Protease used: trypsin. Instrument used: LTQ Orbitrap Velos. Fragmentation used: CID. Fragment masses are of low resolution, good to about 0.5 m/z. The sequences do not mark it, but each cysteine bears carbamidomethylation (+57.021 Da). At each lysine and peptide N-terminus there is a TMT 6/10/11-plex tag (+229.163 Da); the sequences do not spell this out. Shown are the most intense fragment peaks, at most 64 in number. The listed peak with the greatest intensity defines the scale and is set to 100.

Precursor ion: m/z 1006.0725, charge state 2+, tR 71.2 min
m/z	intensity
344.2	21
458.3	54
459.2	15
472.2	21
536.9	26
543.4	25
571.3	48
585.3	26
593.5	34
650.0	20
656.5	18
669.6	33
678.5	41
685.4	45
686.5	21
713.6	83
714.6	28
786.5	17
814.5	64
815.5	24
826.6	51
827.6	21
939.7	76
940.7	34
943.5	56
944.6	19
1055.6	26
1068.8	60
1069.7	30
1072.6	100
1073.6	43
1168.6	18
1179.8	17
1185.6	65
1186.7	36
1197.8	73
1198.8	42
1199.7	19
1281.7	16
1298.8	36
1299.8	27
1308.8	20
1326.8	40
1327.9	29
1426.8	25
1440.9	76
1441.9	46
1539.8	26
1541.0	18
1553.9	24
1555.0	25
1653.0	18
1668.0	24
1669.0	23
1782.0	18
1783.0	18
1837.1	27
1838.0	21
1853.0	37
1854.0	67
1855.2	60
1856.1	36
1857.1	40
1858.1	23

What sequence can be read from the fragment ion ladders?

The neutral mass of the precursor (m/z 1006.0725, 2+) is 2010.130 Da.

From the C-terminus, the y series, with water plus one proton (19.018) as its origin:
y 472.2: +453.2 = a gap of unknown composition
y 656.5: +184.3 = possibly A + L/I, or P + S
y 713.6: +57.1 = G
y 826.6: +113.0 = L/I
y 939.7: +113.1 = L/I
y 1068.8: +129.1 = E
y 1197.8: +129.0 = E
y 1326.8: +129.0 = E
y 1440.9: +114.1 = N
y 1553.9: +113.0 = L/I
y 1668.0: +114.1 = N
From: last y ion; to: whole peptide (MH+); difference: 343.1 = N with the terminal +229.16

b series (read from the N-terminus; start 1.007, a proton):
b1 344.2: +343.2 = N with the terminal +229.16
b2 458.3: +114.1 = N
b3 571.3: +113.0 = L/I
b4 685.4: +114.1 = N
b5 814.5: +129.1 = E
b6 943.5: +129.0 = E
b7 1072.6: +129.1 = E
b8 1185.6: +113.0 = L/I
b9 1298.8: +113.2 = L/I
b 1426.8: +128.0 = possibly Q, or A + G
b 1539.8: +113.0 = L/I
b 1653.0: +113.2 = L/I
b 1837.1: +184.1 = possibly A + L/I, or P + S
The gap from the last b ion to the whole peptide (MH+, less water) is 156.0, which corresponds to R

Joining the ladders at b 1426.8 and y 656.5: 71.2 = A

These singly charged ions give only part of the sequence: NNLNEEELLGALL[gap 184.1]R. L is written for L/I.

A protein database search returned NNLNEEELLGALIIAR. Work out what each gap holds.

IA weighs 184.121, for the gap of 184.1.
Peptide mass: 2010.131 Da (calculated).

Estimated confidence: almost certain, 99%
Peak labels: y4 = 472.2, y6 = 656.5, y7 = 713.6, y8 = 826.6, y9 = 939.7, y10 = 1068.8, y11 = 1197.8, y12 = 1326.8, y13 = 1440.9, y14 = 1553.9, y15 = 1668.0, b1 = 344.2, b2 = 458.3, b3 = 571.3, b4 = 685.4, b5 = 814.5, b6 = 943.5, b7 = 1072.6, b8 = 1185.6, b9 = 1298.8, b11 = 1426.8, b12 = 1539.8, b13 = 1653.0, b15 = 1837.1, y11-H2O = 1179.8, y12-H2O = 1308.8, b7-NH3 = 1055.6, b8-NH3 = 1168.6, b9-NH3 = 1281.7, a3 = 543.4, a5 = 786.5, b2 M+1 = 459.2, b4 M+1 = 686.5, y7 M+1 = 714.6, b5 M+1 = 815.5, y8 M+1 = 827.6, y9 M+1 = 940.7, b6 M+1 = 944.6, y10 M+1 = 1069.7, b7 M+1 = 1073.6, b8 M+1 = 1186.7, y11 M+1 = 1198.8, b9 M+1 = 1299.8, y12 M+1 = 1327.9, y13 M+1 = 1441.9, b12 M+1 = 1541.0, y14 M+1 = 1555.0, y15 M+1 = 1669.0, b15 M+1 = 1838.0